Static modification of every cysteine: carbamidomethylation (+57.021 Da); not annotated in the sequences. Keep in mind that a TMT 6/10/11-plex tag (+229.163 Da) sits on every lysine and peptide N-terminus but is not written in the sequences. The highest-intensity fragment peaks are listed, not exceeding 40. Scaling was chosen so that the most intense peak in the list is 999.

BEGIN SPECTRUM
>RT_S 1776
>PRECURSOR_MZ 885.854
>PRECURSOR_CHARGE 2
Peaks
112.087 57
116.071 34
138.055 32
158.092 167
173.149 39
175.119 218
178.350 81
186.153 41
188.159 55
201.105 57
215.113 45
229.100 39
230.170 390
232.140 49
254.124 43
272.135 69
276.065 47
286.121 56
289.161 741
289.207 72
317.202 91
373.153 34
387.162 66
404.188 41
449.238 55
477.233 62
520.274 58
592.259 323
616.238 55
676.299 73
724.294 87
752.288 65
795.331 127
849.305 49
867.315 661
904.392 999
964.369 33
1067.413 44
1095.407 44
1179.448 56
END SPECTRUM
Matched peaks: imm(R-NH3) 112.087 | y1-NH3 158.092 | y1 175.119 | PM-CO internal 201.105 | y2-NH3 215.113 | PM internal 229.100 | cleaved tag 230.170 | y2 232.140 | y3-NH3 272.135 | CD internal 276.065 | PMG internal 286.121 | y3 289.161 | a1 289.207 | b1 317.202 | PMGS internal 373.153 | y4-NH3 387.162 | y4 404.188 | a2 449.238 | b2 477.233 | b3 592.259 | PMGSQD internal 616.238 | y7 676.299 | a4 724.294 | b4 752.288 | b5-H2O 849.305 | b5 867.315 | y9 904.392 | b6 964.369 | a7 1067.413 | b7 1095.407 | y11 1179.448
Call: SCDCDPMGSQDGGR
Confidence: secure
Formula: C63[13C]4H108N21[15N]O28S3; Monoisotopic mass: 1769.6970 Da; Share of listed intensity explained: 90%; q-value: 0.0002; Organism: Homo sapiens

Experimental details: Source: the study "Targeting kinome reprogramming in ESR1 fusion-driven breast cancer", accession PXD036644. Species in the dataset: Homo sapiens and Mus musculus. Recorded for this sample: material: patient-derived xenograft tumor; clinical group: ER-positive breast cancer; fraction: 04. The enzyme used for digestion was trypsin. Recorded with HCD fragmentation (instrument: LTQ Orbitrap).